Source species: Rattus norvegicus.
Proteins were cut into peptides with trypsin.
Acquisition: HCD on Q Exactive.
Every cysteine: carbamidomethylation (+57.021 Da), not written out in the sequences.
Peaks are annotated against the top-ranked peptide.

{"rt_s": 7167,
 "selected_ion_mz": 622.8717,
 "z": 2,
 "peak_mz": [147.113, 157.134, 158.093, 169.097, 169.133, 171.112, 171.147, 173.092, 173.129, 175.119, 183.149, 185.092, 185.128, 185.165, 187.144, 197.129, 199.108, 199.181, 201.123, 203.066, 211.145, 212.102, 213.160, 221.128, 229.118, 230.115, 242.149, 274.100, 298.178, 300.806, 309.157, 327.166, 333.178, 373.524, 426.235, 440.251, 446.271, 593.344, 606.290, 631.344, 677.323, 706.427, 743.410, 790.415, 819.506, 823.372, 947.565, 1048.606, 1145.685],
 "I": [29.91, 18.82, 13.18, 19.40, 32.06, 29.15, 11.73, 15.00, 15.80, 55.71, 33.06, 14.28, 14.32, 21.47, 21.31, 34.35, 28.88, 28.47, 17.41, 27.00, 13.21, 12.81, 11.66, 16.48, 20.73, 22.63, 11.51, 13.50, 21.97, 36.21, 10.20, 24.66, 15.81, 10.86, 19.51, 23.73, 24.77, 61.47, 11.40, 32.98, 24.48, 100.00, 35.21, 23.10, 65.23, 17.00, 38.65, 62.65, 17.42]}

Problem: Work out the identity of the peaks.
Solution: 175.119 [y1 +R] | 446.271 [y4 +GTL] | 593.344 [y5 +F] | 706.427 [y6 +L] | 819.506 [y7 +I] | 947.565 [y8 +Q] | 1048.606 [y9 +T] | 1145.685 [y10 +P] | 197.129 [b2 +VP] | 298.178 [b3 +T] | 426.235 [b4 +Q] | 158.093 [y1-17] | 169.133 [a2] | 171.112 [internal-PT-28] | 199.108 [internal-PT] | 212.102 [internal-TQ-18] | 230.115 [internal-TQ] | 242.149 [internal-QI] | 309.157 [internal-PTQ-18] | 327.166 [internal-PTQ] | 440.251 [internal-PTQI]

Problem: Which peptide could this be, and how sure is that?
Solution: VPTQILFGTLR
Estimated confidence: confident, 99%
Next best: none found

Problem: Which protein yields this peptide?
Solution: Monocyte differentiation antigen CD14 (Cd14, Q63691), residues 103 to 113; it is shared, with other genes numbering 1.

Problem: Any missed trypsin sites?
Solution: Zero missed sites.

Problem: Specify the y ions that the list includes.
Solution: y1, y4, y5, y6, y7, y8, y9 and y10.

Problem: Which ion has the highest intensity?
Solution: The ion y6 accounts for m/z 706.427: the last 6 residues (LFGTLR), charge 1+.